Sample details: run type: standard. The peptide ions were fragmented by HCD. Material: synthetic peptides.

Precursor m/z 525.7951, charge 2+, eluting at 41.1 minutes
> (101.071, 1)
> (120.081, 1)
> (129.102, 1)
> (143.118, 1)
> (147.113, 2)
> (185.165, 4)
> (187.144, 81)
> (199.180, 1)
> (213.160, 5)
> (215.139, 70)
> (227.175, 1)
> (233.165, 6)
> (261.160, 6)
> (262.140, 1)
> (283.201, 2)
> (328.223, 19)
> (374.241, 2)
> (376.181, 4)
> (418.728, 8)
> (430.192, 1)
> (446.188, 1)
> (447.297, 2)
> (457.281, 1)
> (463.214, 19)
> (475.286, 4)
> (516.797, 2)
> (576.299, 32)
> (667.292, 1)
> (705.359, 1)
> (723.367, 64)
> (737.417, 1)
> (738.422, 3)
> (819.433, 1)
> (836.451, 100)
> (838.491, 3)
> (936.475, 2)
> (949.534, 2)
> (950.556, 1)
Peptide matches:
  TLLFISNDK - very strong
Modifications: none
Share of listed intensity explained: 94%
Backbone bonds with an ion: 8 of 8
Precursor neutral mass: 1049.576 Da
Peak annotations: y7 = 836.451 | a2 = 187.144 | b2 = 215.139 | y6 = 723.367 | y5 = 576.299 | b3 = 328.223 | y4 = 463.214 | y7^2+ = 418.728 | int. LF = 261.160 | int. LF-CO = 233.165 | b4 = 475.286 | y3 = 376.181 | y8 = 949.534 | int. LLF = 374.241 | y1 = 147.113 | a4 = 447.297 | int. LL-CO = 199.180 | int. LL = 227.175 | b4-H2O = 457.281 | y2 = 262.140 | y4-NH3 = 446.188 | imm. F = 120.081 | int. ISND = 430.192 | y1-H2O = 129.102 | y6-H2O = 705.359